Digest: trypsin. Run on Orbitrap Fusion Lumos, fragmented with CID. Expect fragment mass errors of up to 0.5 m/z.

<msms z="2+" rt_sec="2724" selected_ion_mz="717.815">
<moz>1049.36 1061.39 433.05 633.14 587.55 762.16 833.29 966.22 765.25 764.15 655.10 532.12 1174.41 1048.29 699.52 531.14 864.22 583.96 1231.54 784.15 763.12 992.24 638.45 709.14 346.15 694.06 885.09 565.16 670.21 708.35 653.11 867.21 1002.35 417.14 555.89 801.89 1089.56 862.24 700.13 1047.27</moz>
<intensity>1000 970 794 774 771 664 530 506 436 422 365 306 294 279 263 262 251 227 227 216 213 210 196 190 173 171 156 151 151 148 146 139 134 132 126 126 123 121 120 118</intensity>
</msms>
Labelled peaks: 433.05 = y3 +EER | 532.12 = y4 +V | 633.14 = y5 +T | 762.16 = y6 +E | 833.29 = y7 +A | 417.14 = y7++ | 1061.39 = y8 +C(+125.05) | 531.14 = y8++ | 1174.41 = y9 +I | 587.55 = y9++ | 653.11 = y10++ +M | 1002.35 = b8 | 655.10 = b5-H2O | 784.15 = b6-H2O | 346.15 = a3 | 763.12 = y6 M+1
Match: EMIC(+125.05)AETVEER [confident, 99%]
Mods: N-ethylmaleimide on C4; Chemical formula: C58H95N15O23S2; Theoretical neutral mass: 1433.6167 Da; Intensity explained: 54%; Cleavages seen: 8 of 10; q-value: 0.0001; Neutral mass: 1433.615 Da